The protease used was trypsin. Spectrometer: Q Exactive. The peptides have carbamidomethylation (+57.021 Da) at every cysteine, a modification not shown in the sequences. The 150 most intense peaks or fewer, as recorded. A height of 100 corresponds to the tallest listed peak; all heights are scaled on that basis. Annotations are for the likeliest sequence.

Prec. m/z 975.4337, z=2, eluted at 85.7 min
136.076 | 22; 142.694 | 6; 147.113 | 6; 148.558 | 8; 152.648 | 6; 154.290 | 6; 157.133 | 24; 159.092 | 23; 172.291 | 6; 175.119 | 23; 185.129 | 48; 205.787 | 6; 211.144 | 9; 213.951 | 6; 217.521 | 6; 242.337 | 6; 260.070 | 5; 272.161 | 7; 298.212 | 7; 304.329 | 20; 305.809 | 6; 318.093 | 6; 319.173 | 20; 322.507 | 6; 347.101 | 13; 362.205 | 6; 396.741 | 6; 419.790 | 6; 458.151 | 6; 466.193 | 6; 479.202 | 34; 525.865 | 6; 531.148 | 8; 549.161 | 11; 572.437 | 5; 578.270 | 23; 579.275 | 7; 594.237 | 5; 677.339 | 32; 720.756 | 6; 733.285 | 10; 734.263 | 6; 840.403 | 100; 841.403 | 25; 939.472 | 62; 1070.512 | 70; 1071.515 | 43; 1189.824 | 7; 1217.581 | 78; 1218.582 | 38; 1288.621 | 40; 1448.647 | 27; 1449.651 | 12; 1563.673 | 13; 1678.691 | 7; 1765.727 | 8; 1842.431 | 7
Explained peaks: 840.403 = y7, 1217.581 = y10, 1070.512 = y9, 939.472 = y8, 185.129 = b2, 1071.515 = y9 13C, 1288.621 = y11, 1218.582 = y10 13C, 479.202 = y4, 677.339 = y6, 1448.647 = y12, 841.403 = y7 13C, 157.133 = a2, 175.119 = y1, 578.270 = y5, 136.076 = immonium Y, 319.173 = y3, 1563.673 = y13, 347.101 = internal-DCA, 1449.651 = y12 13C, 733.285 = b7, 1765.727 = y15, 579.275 = y5 13C, 272.161 = b3, 1678.691 = y14, 318.093 = internal-SDD, 362.205 = internal-VYV
Call: IASDDCAFMVYVVCGSR
Confidence: 0.99
Formula: C82H128N22O27S3
Theoretical neutral mass: 1948.8481 Da
Error: +2.4 ppm
Bond coverage: 14 of 16
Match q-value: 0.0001
Order taken from the database: I1-A2, G15-S16